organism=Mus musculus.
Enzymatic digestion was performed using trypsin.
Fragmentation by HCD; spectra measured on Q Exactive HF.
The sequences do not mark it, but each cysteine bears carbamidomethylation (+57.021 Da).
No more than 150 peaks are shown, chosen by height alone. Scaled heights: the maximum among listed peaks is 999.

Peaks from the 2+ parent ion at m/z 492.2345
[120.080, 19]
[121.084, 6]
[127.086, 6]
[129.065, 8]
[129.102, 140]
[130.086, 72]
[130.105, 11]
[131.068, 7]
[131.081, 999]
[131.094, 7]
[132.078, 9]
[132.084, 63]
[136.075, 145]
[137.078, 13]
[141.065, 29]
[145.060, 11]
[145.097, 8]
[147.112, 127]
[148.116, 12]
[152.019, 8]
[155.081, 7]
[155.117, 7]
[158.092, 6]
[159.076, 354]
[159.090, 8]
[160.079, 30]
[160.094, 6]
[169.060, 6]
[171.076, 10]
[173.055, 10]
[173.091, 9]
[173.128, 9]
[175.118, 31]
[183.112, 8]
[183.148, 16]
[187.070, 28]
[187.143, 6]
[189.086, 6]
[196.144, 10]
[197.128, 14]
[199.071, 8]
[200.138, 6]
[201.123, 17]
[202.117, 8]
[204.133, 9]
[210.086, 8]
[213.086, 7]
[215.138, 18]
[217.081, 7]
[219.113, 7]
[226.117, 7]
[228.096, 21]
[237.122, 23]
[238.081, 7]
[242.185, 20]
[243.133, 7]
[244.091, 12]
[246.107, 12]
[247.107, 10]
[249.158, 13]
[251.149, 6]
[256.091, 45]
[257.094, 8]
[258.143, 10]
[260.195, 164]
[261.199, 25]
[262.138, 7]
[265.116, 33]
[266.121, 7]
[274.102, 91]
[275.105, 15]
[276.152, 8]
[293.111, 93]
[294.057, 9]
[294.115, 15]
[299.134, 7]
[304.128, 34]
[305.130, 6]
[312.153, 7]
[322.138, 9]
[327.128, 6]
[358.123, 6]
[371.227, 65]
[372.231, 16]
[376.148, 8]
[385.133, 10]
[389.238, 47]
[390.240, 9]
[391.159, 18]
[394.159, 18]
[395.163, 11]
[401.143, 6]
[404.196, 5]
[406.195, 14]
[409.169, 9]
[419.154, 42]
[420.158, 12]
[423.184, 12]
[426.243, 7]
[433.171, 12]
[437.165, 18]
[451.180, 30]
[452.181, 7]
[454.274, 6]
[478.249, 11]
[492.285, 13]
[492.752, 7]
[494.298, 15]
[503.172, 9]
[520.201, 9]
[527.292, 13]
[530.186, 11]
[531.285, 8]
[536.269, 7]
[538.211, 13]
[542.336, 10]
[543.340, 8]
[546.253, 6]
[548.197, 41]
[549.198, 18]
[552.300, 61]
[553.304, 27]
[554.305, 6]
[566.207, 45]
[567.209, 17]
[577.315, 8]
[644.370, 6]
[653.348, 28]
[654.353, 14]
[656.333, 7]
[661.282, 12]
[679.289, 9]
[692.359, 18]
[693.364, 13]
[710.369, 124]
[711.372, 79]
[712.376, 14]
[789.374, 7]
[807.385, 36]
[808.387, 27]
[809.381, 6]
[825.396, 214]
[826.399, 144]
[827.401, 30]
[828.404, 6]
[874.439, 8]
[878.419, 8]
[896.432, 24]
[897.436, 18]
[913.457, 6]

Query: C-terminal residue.
Lysine, written K.

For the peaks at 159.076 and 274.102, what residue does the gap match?
A gap of 115.026 fits aspartate (D), residue mass 115.027.

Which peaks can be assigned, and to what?
m/z 147.112: y1
m/z 260.195: y2
m/z 389.238: y3
m/z 552.300: y4
m/z 653.348: y5
m/z 710.369: y6
m/z 825.396: y7
m/z 896.432: y8
m/z 159.076: b2
m/z 274.102: b3
m/z 129.102: y1-18
m/z 130.086: y1-17
m/z 242.185: y2-18
m/z 371.227: y3-18
m/z 692.359: y6-18
m/z 807.385: y7-18
m/z 404.196: y7-18^2+
m/z 878.419: y8-18
m/z 141.065: b2-18
m/z 256.091: b3-18
m/z 131.081: a2
m/z 246.107: a3
m/z 145.060: internal-DG-28
m/z 173.055: internal-DG
m/z 187.070: internal-AD
m/z 215.138: internal-EL-28
m/z 237.122: internal-TY-28
m/z 243.133: internal-EL
m/z 244.091: internal-ADG
m/z 247.107: internal-TY-18
m/z 265.116: internal-TY
m/z 293.111: internal-YE
m/z 304.128: internal-GTY-18
m/z 322.138: internal-GTY
m/z 376.148: internal-TYE-18
m/z 394.159: internal-TYE
m/z 406.195: internal-YEL
m/z 437.165: internal-DGTY
m/z 451.180: internal-GTYE
m/z 136.075: imm Y
m/z 130.105: y1-18 iso1
m/z 132.084: a2 iso1
m/z 137.078: imm Y iso1
m/z 148.116: y1 iso1
m/z 160.079: b2 iso1
m/z 257.094: b3-18 iso1
m/z 261.199: y2 iso1
m/z 266.121: internal-TY iso1
m/z 275.105: b3 iso1
m/z 294.115: internal-YE iso1
m/z 305.130: internal-GTY-18 iso1
m/z 372.231: y3-18 iso1
m/z 390.240: y3 iso1
m/z 452.181: internal-GTYE iso1
m/z 553.304: y4 iso1
m/z 554.305: y4 iso2
m/z 654.353: y5 iso1
m/z 693.364: y6-18 iso1
m/z 711.372: y6 iso1
m/z 712.376: y6 iso2
m/z 808.387: y7-18 iso1
m/z 826.399: y7 iso1
m/z 827.401: y7 iso2
m/z 828.404: y7 iso3
m/z 897.436: y8 iso1

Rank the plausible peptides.
SADGTYELK (near certain)

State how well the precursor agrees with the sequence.
By calculation the m/z is 492.2376, which means an error of -6.4 ppm.

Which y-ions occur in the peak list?
y1, y2, y3, y4, y5, y6, y7 and y8.

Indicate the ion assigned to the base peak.
Peak at m/z 131.081, assigned a2: the first 2 residues (SA), charge 1+, minus CO.

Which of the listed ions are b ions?
b2 and b3.